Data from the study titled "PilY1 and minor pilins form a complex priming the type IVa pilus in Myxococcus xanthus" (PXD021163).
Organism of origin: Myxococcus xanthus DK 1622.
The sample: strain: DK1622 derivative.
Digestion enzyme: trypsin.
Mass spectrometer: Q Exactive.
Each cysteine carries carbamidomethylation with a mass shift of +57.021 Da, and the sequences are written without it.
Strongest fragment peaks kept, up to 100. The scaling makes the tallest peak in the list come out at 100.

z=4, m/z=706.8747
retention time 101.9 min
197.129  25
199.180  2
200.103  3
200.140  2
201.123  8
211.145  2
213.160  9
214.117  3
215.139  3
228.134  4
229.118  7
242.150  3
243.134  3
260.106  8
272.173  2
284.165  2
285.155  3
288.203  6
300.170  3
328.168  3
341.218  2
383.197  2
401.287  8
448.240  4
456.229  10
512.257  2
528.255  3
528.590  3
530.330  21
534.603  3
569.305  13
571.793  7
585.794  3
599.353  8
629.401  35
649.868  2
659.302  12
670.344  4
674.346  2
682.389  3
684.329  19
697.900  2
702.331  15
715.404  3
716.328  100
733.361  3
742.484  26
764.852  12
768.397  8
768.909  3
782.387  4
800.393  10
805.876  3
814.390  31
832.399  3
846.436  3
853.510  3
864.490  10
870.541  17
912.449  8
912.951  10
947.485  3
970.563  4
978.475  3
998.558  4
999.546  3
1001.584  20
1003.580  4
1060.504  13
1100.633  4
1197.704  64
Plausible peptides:
  RPESVIGM[Oxidation]HFM[Oxidation]NPVPVMQLVEIIR, favoured
  RPESVIGM[Oxidation]HFM[Oxidation]NPVPVMQLVELIR, outside chance
The sequence fits with Ile and with Leu.
Precursor neutral mass: 2823.470 Da
Peak labels (best match):
m/z 197.129: PV internal
m/z 201.123: VE-CO internal
m/z 213.160: VI internal
m/z 215.139: EI-CO internal
m/z 229.118: VE internal
m/z 242.150: QL internal
m/z 243.134: EI internal
m/z 260.106: MQ internal
m/z 285.155: b5^2
m/z 288.203: y2
m/z 328.168: PVM internal
m/z 341.218: QLV internal
m/z 401.287: y3
m/z 456.229: PVMQ internal
m/z 512.257: b9^2
m/z 530.330: y4
m/z 569.305: b5
m/z 585.794: b10^2
m/z 599.353: y10^2
m/z 629.401: y5
m/z 659.302: b11^2
m/z 682.389: b6
m/z 716.328: b12^2
m/z 742.484: y6
m/z 764.852: b13^2
m/z 805.876: b14-NH3^2
m/z 814.390: b14^2
m/z 846.436: b22^3
m/z 853.510: y7-NH3
m/z 870.541: y7
m/z 912.449: b16^2
m/z 912.951: b16^2 iso1
m/z 1001.584: y8
m/z 1197.704: y10